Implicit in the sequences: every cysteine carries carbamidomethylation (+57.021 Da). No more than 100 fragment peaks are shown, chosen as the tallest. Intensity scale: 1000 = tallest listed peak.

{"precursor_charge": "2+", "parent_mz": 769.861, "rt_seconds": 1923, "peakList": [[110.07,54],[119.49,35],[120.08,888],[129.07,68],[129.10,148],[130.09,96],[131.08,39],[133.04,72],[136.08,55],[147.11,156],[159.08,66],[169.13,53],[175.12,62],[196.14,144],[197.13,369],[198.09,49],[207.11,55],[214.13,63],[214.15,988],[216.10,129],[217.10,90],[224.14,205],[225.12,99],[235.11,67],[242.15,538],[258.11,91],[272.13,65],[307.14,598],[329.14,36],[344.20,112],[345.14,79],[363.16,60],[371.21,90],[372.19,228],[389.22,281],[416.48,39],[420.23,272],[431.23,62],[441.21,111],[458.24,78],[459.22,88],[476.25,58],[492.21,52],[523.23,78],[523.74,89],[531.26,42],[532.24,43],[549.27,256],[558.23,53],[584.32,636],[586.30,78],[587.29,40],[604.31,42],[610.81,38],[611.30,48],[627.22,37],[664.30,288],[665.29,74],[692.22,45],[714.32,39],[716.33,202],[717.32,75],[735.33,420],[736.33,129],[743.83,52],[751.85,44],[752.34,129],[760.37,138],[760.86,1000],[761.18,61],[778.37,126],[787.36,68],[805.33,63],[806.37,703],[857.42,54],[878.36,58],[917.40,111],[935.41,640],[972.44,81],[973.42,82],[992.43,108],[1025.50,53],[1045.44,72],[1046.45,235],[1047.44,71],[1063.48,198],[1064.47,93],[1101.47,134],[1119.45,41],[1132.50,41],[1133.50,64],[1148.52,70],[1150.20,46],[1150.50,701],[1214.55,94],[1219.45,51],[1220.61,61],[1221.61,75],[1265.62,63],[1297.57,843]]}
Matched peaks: imm. F (120.08), y1-H2O (129.10), y1-NH3 (130.09), imm. C(cam) (133.04), y1 (147.11), int. SQ-H2O (198.09), int. FS-CO (207.11), a2 (214.15), int. SQ (216.10), int. FS-H2O (217.10), b2-H2O (224.14), b2-NH3 (225.12), int. FS (235.11), b2 (242.15), int. QE (258.11), y2 (307.14), int. QEA (329.14), int. SQE (345.14), int. FSQ (363.16), b3-H2O (371.21), b3-NH3 (372.19), b3 (389.22), y3 (420.23), b4-H2O (458.24), b4-NH3 (459.22), b4 (476.25), int. FSQE (492.21), y9-H2O^2 (523.23), y9-H2O^2 iso1 (523.74), y4-H2O (531.26), y9^2 (532.24), y4 (549.27), b5-H2O (586.30), b5-NH3 (587.29), b5 (604.31), y5 (664.30), b6-NH3 (716.33), y6-H2O (717.32), y6 (735.33), precursor-H2O^2 (760.86), b7-NH3 (787.36), y7 (806.37), b8-H2O (857.42), y8-H2O (917.40), y8 (935.41), b9-H2O (972.44), b9-NH3 (973.42), y9-NH3 (1046.45), y9 (1063.48), y10-H2O (1132.50), y10 (1150.50), b11-H2O (1214.55), y11 (1297.57)
ID: QLFSQEAADEICK, probability 99%
Modifications: only the fixed ones
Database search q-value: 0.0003
Protein: Josephin-2 (JOSD2, Q8TAC2)
Location: 36-48
Species: Homo sapiens
Precursor neutral mass: 1537.707 Da

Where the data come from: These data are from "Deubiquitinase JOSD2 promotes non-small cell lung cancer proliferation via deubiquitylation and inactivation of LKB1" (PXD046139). Biological source: Homo sapiens. Experimental condition: material: cell lysate affinity pull-down. Digested with trypsin. Note that the data were acquired on Q Exactive Plus with HCD fragmentation.